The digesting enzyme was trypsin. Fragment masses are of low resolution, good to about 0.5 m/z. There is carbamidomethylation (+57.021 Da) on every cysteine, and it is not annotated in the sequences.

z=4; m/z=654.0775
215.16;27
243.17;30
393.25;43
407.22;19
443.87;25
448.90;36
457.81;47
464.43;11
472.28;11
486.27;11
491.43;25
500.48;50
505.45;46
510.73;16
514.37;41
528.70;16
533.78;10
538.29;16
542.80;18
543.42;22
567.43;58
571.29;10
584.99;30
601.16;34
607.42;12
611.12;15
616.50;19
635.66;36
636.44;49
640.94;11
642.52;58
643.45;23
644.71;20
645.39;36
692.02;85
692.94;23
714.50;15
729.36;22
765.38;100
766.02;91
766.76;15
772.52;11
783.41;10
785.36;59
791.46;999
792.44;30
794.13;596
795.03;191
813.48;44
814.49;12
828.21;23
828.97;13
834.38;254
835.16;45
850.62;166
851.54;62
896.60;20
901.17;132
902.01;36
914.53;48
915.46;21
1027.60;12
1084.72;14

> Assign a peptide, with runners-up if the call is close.
LEGEREVTLGFVDLMRDDYVEK (0.99)

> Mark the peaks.
642.52 y10++; 692.02 y11++; 765.38 y12++; 794.13 y13++; 850.62 y14++; 901.17 y15++; 791.46 y20+++; 834.38 y21+++; 243.17 b2; 813.48 b7; 914.53 b8; 457.81 b8++; 514.37 b9++; 814.49 b7 isotope; 915.46 b8 isotope